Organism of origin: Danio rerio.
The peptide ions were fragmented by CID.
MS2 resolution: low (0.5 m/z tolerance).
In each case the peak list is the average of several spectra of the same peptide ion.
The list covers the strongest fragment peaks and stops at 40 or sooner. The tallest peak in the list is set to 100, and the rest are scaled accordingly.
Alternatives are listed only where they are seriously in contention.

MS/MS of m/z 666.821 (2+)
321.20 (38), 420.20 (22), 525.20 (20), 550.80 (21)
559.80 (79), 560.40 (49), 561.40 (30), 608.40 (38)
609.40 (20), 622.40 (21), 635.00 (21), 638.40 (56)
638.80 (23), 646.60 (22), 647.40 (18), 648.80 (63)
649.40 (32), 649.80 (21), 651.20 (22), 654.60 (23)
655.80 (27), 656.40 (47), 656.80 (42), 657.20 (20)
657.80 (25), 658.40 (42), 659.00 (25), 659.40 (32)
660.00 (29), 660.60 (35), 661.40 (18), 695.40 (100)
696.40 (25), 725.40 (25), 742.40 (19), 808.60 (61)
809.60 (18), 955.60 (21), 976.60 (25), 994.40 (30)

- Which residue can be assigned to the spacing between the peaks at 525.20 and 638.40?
  Peak-to-peak difference 113.20; matches leucine or isoleucine (L/I), residue mass 113.08.

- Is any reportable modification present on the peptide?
  Yes: oxidation on M4.

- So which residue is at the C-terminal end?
  Lysine, written K.

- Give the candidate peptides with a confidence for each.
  {"DVYM[+15.9949]LSSTVSSK": "99%"}

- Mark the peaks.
  695.40 is y7; 559.80 is y10++; 808.60 is y8; 638.40 is b5; 321.20 is y3; 608.40 is y6; 725.40 is b6; 696.40 is y7 iso1; 420.20 is y4; 955.60 is y9; 525.20 is b4; 809.60 is y8 iso1